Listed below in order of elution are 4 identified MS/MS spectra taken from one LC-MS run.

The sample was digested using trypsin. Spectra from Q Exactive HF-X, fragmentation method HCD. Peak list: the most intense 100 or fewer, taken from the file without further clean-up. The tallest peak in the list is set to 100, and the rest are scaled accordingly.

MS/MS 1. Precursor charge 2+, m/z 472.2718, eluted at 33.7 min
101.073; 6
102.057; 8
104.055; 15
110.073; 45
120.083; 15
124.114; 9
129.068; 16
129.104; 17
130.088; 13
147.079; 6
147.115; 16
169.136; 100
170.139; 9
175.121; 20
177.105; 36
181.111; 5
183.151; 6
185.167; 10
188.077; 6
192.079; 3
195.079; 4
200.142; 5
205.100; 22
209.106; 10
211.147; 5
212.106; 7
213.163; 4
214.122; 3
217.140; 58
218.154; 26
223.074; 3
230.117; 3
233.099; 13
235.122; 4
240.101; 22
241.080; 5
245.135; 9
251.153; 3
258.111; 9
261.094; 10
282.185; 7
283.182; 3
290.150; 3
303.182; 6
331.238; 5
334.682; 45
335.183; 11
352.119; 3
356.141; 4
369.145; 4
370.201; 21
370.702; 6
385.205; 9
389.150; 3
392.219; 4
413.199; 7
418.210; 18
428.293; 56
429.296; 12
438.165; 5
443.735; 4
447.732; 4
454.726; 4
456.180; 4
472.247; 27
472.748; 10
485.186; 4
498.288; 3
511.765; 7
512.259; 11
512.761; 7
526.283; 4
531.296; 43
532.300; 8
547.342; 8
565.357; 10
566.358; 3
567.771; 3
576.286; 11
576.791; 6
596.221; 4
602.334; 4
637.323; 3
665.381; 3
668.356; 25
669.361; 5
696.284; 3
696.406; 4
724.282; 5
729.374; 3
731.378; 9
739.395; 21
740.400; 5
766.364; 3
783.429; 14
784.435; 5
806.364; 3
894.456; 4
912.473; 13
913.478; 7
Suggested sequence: IVELADQR
Confidence in the match: 85%
Not ruled out: anything else (prob. 15%)
Formula: C40H70N12O14; Bonds covered: 5 of 7; Stretches of unproven order: I1-V2, L4-A5
Peak assignments:
m/z 175.12: y1
m/z 418.21: y3
m/z 185.17: a2
m/z 731.38: y6
m/z 102.06: immonium E
m/z 303.18: y2
m/z 101.07: immonium Q
m/z 602.33: y5
m/z 213.16: b2
Probably co-isolated: LMEQESMHPIAK (3+), giving y1 147.12, y2 218.15, b2 245.14, y3 331.24, y4 428.29, y5 565.36, y7 783.43, y8 912.47

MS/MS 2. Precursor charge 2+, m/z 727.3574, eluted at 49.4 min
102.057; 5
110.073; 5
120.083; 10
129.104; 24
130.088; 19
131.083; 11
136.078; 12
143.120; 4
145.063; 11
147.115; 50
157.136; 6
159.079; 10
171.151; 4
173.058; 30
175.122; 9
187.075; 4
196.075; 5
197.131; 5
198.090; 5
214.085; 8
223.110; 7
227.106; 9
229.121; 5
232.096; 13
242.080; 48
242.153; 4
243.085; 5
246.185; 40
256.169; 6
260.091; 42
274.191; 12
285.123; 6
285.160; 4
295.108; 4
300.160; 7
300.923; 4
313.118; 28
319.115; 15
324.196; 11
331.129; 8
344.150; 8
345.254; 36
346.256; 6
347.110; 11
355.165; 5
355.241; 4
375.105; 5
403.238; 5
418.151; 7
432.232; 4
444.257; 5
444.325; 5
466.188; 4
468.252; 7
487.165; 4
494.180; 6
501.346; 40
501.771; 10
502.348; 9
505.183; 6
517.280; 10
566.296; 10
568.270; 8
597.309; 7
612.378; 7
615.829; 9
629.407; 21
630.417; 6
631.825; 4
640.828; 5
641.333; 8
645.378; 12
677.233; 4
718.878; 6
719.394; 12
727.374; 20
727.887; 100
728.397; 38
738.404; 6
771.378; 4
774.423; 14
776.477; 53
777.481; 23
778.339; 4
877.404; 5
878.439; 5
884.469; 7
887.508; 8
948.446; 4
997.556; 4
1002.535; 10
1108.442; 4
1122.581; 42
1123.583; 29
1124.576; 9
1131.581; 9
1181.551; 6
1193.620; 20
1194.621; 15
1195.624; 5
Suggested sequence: DDPEILTYC[Carbamidomethyl]ISK
Confidence in the match: 90%
Formula: C63H100N14O23S; Bonds covered: 4 of 11; Stretches of unproven order: D1-E4, T7-S11
Peak assignments:
m/z 147.12: y1
m/z 129.10: y1-H2O
m/z 130.09: y1-NH3
m/z 136.08: immonium Y
m/z 884.47: y7
m/z 102.06: immonium E
m/z 771.38: y6
m/z 997.56: y8

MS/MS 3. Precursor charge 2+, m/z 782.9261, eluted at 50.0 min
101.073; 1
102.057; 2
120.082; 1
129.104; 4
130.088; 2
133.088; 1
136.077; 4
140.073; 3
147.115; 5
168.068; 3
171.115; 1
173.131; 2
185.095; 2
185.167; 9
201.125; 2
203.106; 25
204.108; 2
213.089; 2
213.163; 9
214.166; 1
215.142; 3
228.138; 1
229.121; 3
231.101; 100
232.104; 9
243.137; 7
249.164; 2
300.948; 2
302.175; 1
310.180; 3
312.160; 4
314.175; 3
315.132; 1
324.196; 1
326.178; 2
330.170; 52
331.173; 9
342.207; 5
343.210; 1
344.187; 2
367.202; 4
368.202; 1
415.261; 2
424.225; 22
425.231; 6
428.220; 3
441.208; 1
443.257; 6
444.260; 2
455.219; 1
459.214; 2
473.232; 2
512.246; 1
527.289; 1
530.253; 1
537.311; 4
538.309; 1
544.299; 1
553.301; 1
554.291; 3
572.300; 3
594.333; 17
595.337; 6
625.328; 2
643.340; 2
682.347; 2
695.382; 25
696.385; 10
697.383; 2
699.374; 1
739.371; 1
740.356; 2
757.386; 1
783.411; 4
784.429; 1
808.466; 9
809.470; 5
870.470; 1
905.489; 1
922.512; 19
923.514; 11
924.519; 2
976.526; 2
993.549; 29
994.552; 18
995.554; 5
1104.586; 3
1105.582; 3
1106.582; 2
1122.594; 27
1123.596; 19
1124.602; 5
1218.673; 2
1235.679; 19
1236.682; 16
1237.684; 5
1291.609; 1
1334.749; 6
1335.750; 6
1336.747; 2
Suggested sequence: TEVLEANITGIGGYK
Confidence in the match: 99%
Formula: C69H113N17O24; Bonds covered: 13 of 14; Stretches of unproven order: T1-E2
Peak assignments:
m/z 231.10: b2
m/z 330.17: b3
m/z 993.55: y10
m/z 1122.59: y11
m/z 203.11: a2
m/z 695.38: y7
m/z 424.23: y4
m/z 1123.60: y11 13C
m/z 1235.68: y12
m/z 922.51: y9
m/z 994.55: y10 13C
m/z 594.33: y6
m/z 1236.68: y12 13C
m/z 923.51: y9 13C
m/z 696.39: y7 13C
m/z 232.10: b2 13C
m/z 185.17: int. VL-CO
m/z 808.47: y8
m/z 213.16: int. VL
m/z 331.17: b3 13C
m/z 243.14: int. LE
m/z 443.26: b4
m/z 1334.75: y13
m/z 425.23: y4 13C
m/z 1335.75: y13 13C
m/z 595.34: y6 13C
m/z 1124.60: y11 13C2
m/z 342.21: int. EVL
m/z 809.47: y8 13C
m/z 147.12: y1
m/z 1237.68: y12 13C2
m/z 995.55: y10 13C2
m/z 537.31: y5
m/z 367.20: y3
m/z 136.08: immonium Y
m/z 129.10: y1-H2O
m/z 312.16: b3-H2O
m/z 215.14: int. IT
m/z 572.30: b5
m/z 1104.59: y11-H2O
m/z 1105.58: y11-H2O 13C
m/z 554.29: b5-H2O
m/z 314.18: int. LEA
m/z 229.12: int. EV
m/z 428.22: int. LEAN
m/z 310.18: y2
m/z 213.09: b2-H2O
m/z 625.33: b6-H2O
m/z 415.26: a4
m/z 201.13: int. EV-CO
m/z 1106.58: y11-H2O 13C2
m/z 924.52: y9 13C2
m/z 130.09: y1-NH3
m/z 643.34: b6
m/z 204.11: a2 13C
m/z 740.36: b7-NH3
m/z 444.26: b4 13C
m/z 697.38: y7 13C2
m/z 976.53: y10-NH3
m/z 1336.75: y13 13C2
m/z 102.06: immonium E
m/z 870.47: b8
m/z 757.39: b7
m/z 368.20: y3 13C
m/z 315.13: int. EAN
m/z 905.49: y9-NH3
m/z 171.12: int. GI
m/z 214.17: int. VL 13C
m/z 324.20: int. EVL-H2O
m/z 302.18: a3
m/z 228.14: int. NI
m/z 739.37: b7-H2O
m/z 343.21: int. EVL 13C

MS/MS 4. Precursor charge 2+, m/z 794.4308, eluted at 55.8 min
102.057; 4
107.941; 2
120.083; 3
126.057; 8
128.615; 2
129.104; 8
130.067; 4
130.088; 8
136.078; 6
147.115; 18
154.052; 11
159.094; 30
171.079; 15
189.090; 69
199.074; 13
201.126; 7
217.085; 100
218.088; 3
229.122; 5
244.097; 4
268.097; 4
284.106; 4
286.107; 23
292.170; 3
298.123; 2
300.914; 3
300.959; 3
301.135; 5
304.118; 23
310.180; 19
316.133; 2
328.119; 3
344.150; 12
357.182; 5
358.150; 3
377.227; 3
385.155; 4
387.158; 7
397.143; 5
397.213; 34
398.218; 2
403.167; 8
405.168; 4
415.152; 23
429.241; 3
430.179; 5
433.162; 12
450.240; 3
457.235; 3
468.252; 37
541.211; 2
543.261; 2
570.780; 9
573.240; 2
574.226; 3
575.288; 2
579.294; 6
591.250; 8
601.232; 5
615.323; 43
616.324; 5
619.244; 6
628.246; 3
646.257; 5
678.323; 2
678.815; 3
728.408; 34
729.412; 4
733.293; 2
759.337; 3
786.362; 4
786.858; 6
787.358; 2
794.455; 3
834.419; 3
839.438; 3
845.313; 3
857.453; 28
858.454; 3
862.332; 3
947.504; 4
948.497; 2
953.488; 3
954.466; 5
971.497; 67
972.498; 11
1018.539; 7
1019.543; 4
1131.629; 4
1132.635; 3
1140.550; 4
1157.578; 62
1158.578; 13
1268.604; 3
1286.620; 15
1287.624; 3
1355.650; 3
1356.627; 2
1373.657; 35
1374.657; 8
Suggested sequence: VEDILALNDEVMVK
Confidence in the match: 90%
Formula: C69H118N16O24S; Bonds covered: 8 of 13; Stretches of unproven order: V1-E2, N8-V11, M12-V13
Peak assignments:
m/z 147.12: y1
m/z 344.15: b3
m/z 129.10: y1-H2O
m/z 130.09: y1-NH3
m/z 201.13: a2
m/z 1018.54: y9
m/z 229.12: b2
m/z 1131.63: y10
m/z 1019.54: y9 13C
m/z 947.50: y8
m/z 102.06: immonium E
m/z 834.42: y7
m/z 457.24: b4
m/z 429.24: a4
m/z 1132.64: y10 13C
m/z 377.23: y3
Probably co-isolated: SESEWNELFASYK (2+), giving b2 217.09, b3 304.12, y2 310.18, y3 397.21, b4 433.16, y4 468.25, y5 615.32, b5 619.24, y6 728.41, b6 733.29, y7 857.45, b7 862.33, y8 971.50, y9 1157.58, y10 1286.62, y11 1373.66